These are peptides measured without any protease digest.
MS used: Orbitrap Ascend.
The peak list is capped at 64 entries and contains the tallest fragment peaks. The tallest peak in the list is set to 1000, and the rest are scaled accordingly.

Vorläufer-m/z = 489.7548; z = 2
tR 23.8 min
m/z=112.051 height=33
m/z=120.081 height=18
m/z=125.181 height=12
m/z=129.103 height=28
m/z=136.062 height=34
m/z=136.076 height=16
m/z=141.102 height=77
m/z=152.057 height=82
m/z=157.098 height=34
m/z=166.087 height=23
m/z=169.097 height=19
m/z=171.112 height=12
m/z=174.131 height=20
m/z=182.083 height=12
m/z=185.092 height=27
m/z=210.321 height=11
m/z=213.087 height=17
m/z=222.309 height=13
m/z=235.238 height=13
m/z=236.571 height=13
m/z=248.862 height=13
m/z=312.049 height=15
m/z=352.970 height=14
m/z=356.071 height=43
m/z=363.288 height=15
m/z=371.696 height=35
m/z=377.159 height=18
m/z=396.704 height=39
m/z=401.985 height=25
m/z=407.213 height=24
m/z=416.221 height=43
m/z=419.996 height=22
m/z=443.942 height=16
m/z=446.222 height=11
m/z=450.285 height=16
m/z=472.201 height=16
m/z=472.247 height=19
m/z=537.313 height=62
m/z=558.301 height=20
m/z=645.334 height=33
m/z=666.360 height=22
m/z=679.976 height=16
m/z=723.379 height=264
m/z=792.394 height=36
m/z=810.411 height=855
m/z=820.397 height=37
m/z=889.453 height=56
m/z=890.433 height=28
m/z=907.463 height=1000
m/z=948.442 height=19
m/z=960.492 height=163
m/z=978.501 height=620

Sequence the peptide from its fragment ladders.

Precursor m/z 489.7548, charge 2+, neutral mass 977.495 Da.

Starting from water plus a proton (19.018), the y series reads from the C-terminus:
y1 166.087: +147.069 = F
y3 450.285: +284.198 = a gap, perhaps K + R
y4 537.313: +87.028 = S
y5 666.360: +129.047 = E
y6 723.379: +57.019 = G
y7 810.411: +87.032 = S
y8 907.463: +97.052 = P
Going from the last y ion to the whole peptide (MH+): 71.04 = A

Combined: APSGES[284.198 Da]F. These steps give only the mass of each gap.

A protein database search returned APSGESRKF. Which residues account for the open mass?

284.198 Da is RK, whose residues add up to 284.196.
Peptide mass: 977.493 Da (calculated).

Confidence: 0.99
Fragment annotation:
- 120.081: immonium F
- 141.102: a2+
- 157.098: internal PS-CO
- 166.087: y1+
- 169.097: b2+
- 185.092: internal PS
- 396.704: y7-H2O++
- 407.213: b8++
- 450.285: y3+
- 537.313: y4+
- 666.360: y5+
- 723.379: y6+
- 792.394: y7-H2O+
- 810.411: y7+
- 889.453: y8-H2O+
- 890.433: y8-NH3+
- 907.463: y8+
- 978.501: precursor+